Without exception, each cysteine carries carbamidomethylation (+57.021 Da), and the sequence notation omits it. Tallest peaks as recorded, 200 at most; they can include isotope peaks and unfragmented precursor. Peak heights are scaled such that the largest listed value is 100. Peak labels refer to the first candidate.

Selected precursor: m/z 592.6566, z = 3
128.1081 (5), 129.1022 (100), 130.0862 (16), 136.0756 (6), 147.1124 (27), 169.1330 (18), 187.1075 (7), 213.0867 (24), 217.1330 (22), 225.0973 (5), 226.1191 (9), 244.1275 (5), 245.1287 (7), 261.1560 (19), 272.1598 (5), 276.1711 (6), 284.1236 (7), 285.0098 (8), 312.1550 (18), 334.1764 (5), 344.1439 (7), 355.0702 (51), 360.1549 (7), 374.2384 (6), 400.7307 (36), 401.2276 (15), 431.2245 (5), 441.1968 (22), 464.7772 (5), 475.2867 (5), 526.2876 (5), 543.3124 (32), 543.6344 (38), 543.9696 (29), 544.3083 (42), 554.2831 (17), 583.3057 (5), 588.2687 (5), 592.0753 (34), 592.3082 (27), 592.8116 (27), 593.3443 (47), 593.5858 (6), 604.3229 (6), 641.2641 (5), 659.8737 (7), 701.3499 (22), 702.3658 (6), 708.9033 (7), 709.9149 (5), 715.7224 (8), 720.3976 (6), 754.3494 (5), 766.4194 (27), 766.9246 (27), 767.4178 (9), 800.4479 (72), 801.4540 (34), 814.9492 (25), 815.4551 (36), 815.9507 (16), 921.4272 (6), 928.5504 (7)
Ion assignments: 129.10 [y1-H2O], 130.09 [y1-NH3], 147.11 [y1], 217.13 [a2], 244.13 [y2-NH3], 245.13 [b2], 261.16 [y2], 312.16 [internal-PDV], 344.14 [internal-DVE], 360.15 [b3], 374.24 [y3], 400.73 [y7(2+)], 441.20 [internal-PDVE], 464.78 [y8(2+)], 475.29 [y4], 543.63 [y14(3+)], 543.97 [y14(3+) iso1], 544.31 [y14(3+) iso2], 554.28 [internal-PDVEL], 588.27 [b5], 604.32 [y5], 701.35 [b6], 708.90 [y12(2+)], 766.42 [y13(2+)], 766.92 [y13(2+) iso1], 800.45 [y7], 801.45 [y7 iso1], 814.95 [y14(2+)], 815.46 [y14(2+) iso1], 815.95 [y14(2+) iso2], 928.55 [y8]
Hits: {"FPDVELFKPVETLNK": "firm"}
Calculated mass: 1774.9505 Da; Error: -1.4 ppm; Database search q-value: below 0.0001; Source protein: Uncharacterized protein (NEZAVI_LOCUS9116, A0A9P0HD07); Residues: 276-290; Organism: Nezara viridula; Observed mass: 1774.948 Da; Order not shown by the fragments: V4-E5, P9-V10

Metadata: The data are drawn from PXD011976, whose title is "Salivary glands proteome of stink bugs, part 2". The sample was obtained from Nezara viridula. The sample: material: salivary glands; sex and stage: mature female; extract: soluble protein extract, trypsin digest. enzyme=trypsin. Instrument for these spectra: Q Exactive Plus.